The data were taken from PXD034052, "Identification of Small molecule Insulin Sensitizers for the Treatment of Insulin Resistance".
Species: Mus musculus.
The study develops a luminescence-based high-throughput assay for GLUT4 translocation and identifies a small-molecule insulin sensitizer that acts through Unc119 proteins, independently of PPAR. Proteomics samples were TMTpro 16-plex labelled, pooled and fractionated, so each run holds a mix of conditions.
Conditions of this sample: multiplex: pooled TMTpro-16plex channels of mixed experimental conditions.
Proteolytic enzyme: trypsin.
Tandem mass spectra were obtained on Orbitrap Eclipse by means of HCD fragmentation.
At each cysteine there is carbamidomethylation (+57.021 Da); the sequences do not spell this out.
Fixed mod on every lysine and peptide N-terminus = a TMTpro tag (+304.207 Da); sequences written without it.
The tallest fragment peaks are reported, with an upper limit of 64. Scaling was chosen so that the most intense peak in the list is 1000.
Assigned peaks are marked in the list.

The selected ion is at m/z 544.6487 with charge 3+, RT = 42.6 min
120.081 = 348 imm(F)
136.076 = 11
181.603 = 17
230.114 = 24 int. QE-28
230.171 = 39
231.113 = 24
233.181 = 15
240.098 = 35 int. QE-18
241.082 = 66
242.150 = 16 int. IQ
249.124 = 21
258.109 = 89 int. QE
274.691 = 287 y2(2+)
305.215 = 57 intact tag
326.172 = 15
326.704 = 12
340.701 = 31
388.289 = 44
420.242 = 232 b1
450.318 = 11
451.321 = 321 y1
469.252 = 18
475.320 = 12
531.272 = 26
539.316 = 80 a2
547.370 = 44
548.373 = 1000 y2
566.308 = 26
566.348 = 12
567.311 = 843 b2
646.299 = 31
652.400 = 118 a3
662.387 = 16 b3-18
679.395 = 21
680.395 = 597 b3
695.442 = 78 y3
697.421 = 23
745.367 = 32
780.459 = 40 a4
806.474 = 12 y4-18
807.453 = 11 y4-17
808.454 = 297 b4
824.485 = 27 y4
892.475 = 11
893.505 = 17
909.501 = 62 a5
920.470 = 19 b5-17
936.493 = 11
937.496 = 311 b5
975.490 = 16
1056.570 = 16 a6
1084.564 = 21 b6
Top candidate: DFIQEFPK - 0.99
Formula: C65[13C]14H120N12[15N]4O20
Mass error: +1.6 ppm
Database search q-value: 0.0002
From protein: Cytosolic Fe-S cluster assembly factor NUBP2 (Nubp2, Q9R061)
Protein positions: 245-252
Order not fixed by the main ion series: none